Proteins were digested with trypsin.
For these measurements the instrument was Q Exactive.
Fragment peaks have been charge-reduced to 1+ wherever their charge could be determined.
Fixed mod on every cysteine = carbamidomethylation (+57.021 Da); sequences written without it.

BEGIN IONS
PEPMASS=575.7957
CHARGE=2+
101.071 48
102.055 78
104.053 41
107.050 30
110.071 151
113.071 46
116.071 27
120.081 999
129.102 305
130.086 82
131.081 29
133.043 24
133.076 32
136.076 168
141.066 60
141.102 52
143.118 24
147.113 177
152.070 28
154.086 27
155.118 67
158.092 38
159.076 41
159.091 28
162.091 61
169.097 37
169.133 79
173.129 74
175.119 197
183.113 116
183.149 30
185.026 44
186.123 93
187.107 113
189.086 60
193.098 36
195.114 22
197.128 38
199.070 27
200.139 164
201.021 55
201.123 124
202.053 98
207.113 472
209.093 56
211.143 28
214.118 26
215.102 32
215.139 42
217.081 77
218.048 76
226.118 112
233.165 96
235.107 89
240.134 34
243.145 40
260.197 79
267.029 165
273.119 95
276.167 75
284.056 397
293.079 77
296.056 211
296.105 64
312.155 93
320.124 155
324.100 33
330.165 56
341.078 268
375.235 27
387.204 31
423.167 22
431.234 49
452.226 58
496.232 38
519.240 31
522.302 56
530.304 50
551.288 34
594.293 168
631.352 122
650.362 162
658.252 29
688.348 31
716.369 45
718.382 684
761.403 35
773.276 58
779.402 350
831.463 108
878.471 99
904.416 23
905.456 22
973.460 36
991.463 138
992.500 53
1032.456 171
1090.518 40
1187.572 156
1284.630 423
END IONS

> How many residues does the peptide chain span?
10 residues.

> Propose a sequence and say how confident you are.
* GTNVEQFVTR - 99%

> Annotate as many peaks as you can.
immonium Q (101.071), immonium E (102.055), immonium F (120.081), a2 (131.081), b2-H2O (141.066), y1-NH3 (158.092), b2 (159.076), y1 (175.119), b3 (273.119), y2 (276.167), y3 (375.235), y4 (522.302), y5 (650.362), y6 (779.402), y7 (878.471)

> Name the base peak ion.
m/z: 120.081 | Ion: immonium F | Description: the immonium ion of phenylalanine